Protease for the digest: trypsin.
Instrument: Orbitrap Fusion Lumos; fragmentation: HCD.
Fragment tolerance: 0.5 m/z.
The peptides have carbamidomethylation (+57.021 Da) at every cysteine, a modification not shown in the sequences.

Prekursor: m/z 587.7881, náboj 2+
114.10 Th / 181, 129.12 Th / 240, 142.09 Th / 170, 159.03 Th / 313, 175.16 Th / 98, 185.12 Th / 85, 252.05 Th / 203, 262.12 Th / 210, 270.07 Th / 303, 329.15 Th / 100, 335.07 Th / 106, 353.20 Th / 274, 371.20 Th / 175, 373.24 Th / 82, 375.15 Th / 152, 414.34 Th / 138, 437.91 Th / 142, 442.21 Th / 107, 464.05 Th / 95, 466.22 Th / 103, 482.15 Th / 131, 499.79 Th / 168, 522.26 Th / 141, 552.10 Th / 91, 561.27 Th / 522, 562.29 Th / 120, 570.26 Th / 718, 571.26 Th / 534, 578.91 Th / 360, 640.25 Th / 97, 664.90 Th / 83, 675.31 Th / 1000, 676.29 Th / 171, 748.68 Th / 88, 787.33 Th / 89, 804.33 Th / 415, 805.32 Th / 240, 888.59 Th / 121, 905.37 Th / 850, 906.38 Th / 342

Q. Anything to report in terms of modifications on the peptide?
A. Reportable modification: yes; formylation on the N-terminus.

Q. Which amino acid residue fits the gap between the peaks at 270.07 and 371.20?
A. Here the gap is 101.13, a match for threonine (T) with its residue mass of 101.05.

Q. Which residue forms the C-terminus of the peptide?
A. That is arginine (R).

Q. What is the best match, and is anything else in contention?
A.
#1 (+27.99)-LQTENGELSR 90%

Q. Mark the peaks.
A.
  175.16 y1
  262.12 y2
  375.15 y3
  561.27 y5
  675.31 y6
  804.33 y7
  905.37 y8
  142.09 b1
  270.07 b2
  371.20 b3
  787.33 y7-17
  252.05 b2-18
  353.20 b3-18
  482.15 b4-18
  114.10 a1
  578.91 precursor-18^2+
  562.29 y5 13C
  676.29 y6 13C
  805.32 y7 13C
  906.38 y8 13C